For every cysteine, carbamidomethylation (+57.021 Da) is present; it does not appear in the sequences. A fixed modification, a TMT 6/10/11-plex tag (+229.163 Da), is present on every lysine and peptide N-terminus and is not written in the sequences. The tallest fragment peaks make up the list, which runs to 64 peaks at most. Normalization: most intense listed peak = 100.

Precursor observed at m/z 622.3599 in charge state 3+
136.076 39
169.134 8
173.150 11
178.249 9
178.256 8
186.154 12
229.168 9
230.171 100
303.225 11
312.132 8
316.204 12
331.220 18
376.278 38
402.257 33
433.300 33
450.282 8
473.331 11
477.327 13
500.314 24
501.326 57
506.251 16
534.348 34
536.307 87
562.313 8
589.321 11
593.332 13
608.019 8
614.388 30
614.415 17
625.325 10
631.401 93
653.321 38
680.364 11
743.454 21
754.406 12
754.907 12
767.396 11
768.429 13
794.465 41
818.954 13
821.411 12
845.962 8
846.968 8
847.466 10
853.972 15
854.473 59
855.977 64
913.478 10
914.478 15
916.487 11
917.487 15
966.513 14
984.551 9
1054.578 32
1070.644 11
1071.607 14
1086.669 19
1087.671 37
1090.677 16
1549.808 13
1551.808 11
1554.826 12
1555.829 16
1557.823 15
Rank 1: TAVIERGDYPGTK
Match confidence: secure
Alternatives: none
Modifications: only the fixed ones
Monoisotopic mass: 1864.0460 Da
Precursor error: +6.4 ppm
Intensity explained: 49%
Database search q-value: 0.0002
Taxon: Desulfitobacterium hafniense
Order not fixed by the main ion series: G7-D8
Interpreted peaks: y(1) = 376.278; y(2) = 477.327; y(3) = 534.348; y(4) = 631.401; y(4)^2 = 316.204; y(5) = 794.465; y(7) = 966.513; b(1) = 331.220; b(2) = 402.257; b(3) = 501.326; b(4) = 614.415; b(5) = 743.454; b(6)^2 = 450.282; b(8) = 1071.607; b(8)^2 = 536.307; b(8)-17 = 1054.578; a(1) = 303.225; a(3) = 473.331; Imm-Y = 136.076; whole tag = 230.171

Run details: Sample source (organism): Desulfitobacterium hafniense DCB-2. Recorded for this sample: strain: DCB-2; material: cells; extract: OFF-Gel peptide fraction; fraction: 07. Protease for the digest: trypsin. Instrument: Orbitrap Fusion Lumos, HCD.